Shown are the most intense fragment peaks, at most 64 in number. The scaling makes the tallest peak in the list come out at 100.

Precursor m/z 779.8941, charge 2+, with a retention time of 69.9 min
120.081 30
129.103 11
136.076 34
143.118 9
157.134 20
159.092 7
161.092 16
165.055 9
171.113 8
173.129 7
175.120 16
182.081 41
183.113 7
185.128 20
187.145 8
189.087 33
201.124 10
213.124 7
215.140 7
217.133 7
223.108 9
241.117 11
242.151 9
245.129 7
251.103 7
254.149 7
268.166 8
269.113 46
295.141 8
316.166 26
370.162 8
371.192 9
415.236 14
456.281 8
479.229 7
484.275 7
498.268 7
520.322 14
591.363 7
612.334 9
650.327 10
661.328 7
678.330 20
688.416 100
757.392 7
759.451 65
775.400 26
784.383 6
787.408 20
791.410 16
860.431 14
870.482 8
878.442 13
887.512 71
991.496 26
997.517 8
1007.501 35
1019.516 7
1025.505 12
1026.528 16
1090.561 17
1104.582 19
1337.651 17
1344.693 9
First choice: ALEGLQYPFAVTSY
Reliability: 0.99
Molecular formula: C74H107N15O22 | Monoisotopic mass: 1557.7715 Da | Mass error: +1.4 ppm | Intensity explained: 32% | Bonds covered: 10 of 13 | Source protein: Nidogen-1 (NID1, P14543) | Position in protein: 1146-1159 | Measured neutral mass: 1557.774 Da | Peptide ends: one end was not made by the enzyme | Order taken from the database: A1-L2, E3-G4, P8-F9
Annotated peaks:
| m/z | ion |
|---|---|
| 120.08 | immonium F |
| 136.08 | immonium Y |
| 157.13 | a2 |
| 182.08 | y1 |
| 185.13 | b2 |
| 251.10 | y2-H2O |
| 269.11 | y2 |
| 316.17 | internal-PFA |
| 370.16 | y3 |
| 371.19 | b4 |
| 415.24 | internal-PFAV |
| 456.28 | a5 |
| 479.23 | internal-YPFA |
| 484.28 | b5 |
| 612.33 | b6 |
| 757.39 | b7-H2O |
| 775.40 | b7 |
| 784.38 | y7 |
| 1019.52 | b9 |
| 1090.56 | b10 |

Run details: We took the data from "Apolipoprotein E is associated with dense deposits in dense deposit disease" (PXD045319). The material is from Homo sapiens. The sample: material: laser-microdissected glomeruli (FFPE kidney biopsy). Cleavage enzyme: trypsin.